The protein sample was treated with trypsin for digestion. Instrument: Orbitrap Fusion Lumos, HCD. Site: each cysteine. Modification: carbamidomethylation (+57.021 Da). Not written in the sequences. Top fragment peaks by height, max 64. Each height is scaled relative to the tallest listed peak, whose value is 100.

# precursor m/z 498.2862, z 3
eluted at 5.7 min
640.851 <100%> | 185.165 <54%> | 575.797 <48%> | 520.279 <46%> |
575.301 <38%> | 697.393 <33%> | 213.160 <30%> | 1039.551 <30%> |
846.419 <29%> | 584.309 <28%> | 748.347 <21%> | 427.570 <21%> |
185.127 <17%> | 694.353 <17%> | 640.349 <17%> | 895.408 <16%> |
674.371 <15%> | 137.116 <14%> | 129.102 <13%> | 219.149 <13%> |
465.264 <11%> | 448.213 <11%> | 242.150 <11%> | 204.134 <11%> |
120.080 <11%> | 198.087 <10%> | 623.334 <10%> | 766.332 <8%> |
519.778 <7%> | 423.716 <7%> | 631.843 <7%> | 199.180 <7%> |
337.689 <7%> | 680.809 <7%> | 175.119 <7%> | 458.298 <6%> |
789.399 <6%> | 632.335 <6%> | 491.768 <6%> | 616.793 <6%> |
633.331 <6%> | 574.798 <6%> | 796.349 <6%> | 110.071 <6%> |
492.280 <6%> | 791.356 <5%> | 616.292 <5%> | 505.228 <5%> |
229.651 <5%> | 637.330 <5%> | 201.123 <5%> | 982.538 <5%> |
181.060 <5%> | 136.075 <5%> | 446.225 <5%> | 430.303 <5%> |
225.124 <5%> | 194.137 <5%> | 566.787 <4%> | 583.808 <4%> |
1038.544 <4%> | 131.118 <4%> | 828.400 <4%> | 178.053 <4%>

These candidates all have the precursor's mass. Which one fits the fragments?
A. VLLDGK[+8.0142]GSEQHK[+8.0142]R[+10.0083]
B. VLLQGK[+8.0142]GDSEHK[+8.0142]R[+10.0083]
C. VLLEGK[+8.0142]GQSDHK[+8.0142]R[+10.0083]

Selected: B, VLLQGK[+8.0142]GDSEHK[+8.0142]R[+10.0083]. Compare the matched b and y ions: 7 for A, 16 for B and 8 for C.

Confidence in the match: almost certain, 99%
Fragment matches:
110.071: Imm-H
185.127: y1
185.165: a2
194.137: int(GK[+8.0142])
213.160: b2
229.651: y3^2
242.150: int(LQ)
337.689: y5^2
423.716: y7^2
427.570: y11^3
458.298: y3
465.264: y12^3
491.768: y8^2
492.280: precursor-H2O^3
520.279: y9^2
575.301: y10-H2O^2
575.797: y10-NH3^2
584.309: y10^2
631.843: y11-H2O^2
632.335: y11-NH3^2
640.851: y11^2
674.371: y5
697.393: y12^2
789.399: y6
846.419: y7
982.538: y8
1039.551: y9